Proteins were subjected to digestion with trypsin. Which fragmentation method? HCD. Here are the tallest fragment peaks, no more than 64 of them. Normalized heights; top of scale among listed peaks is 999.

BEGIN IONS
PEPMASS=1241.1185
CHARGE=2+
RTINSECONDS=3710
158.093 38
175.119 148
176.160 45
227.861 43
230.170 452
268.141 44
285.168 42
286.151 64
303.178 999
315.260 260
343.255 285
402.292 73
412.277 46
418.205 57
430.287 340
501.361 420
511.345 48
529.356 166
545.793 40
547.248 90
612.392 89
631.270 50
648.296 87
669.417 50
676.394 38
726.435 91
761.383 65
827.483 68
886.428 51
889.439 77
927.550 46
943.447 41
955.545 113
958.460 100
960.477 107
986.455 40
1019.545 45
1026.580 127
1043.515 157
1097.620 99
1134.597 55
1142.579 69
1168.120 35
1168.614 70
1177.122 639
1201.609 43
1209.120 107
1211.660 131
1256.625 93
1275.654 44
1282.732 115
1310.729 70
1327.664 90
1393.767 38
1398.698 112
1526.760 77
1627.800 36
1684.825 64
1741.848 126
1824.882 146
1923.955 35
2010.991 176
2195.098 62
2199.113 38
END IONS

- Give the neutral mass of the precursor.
  (m/z − 1.00728) × 2 = 2480.222 Da.

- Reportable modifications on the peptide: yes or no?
  Modified: yes (a TMT 6/10/11-plex tag on the N-terminus, oxidation on M4 and oxidation on M13).

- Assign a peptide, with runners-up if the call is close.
  [TMT6plex]-ISVM[Oxidation]GGTQAANVM[Oxidation]AQITEDQR
Confidence: 0.99
Also possible: none

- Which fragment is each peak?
  158.093 y1-NH3; 175.119 y1; 230.170 cleaved tag; 285.168 y2-H2O; 286.151 y2-NH3; 303.178 y2; 315.260 a1; 343.255 b1; 402.292 a2; 412.277 b2-H2O; 418.205 y3; 430.287 b2; 501.361 a3; 511.345 b3-H2O; 529.356 b3; 547.248 y4; 612.392 b4-CH4SO; 631.270 y5-NH3; 648.296 y5; 669.417 b5-CH4SO; 676.394 b4; 726.435 b6-CH4SO; 761.383 y6; 827.483 b7-CH4SO; 889.439 y7; 943.447 y8-NH3; 955.545 b8-CH4SO; 960.477 y8; 1019.545 b8; 1026.580 b9-CH4SO; 1043.515 y9-CH4SO; 1097.620 b10-CH4SO; 1142.579 y10-CH4SO; 1209.120 precursor-CH4SO++; 1211.660 b11-CH4SO; 1256.625 y11-CH4SO; 1275.654 b11; 1310.729 b12-CH4SO; 1327.664 y12-CH4SO; 1398.698 y13-CH4SO; 1526.760 y14-CH4SO; 1627.800 y15-CH4SO; 1684.825 y16-CH4SO; 1741.848 y17-CH4SO

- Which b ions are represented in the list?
  b1, b2, b3, b4, b8 and b11.

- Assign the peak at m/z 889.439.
  That's y7 at m/z 889.439, in other words the last 7 residues (QITEDQR), charge 1+.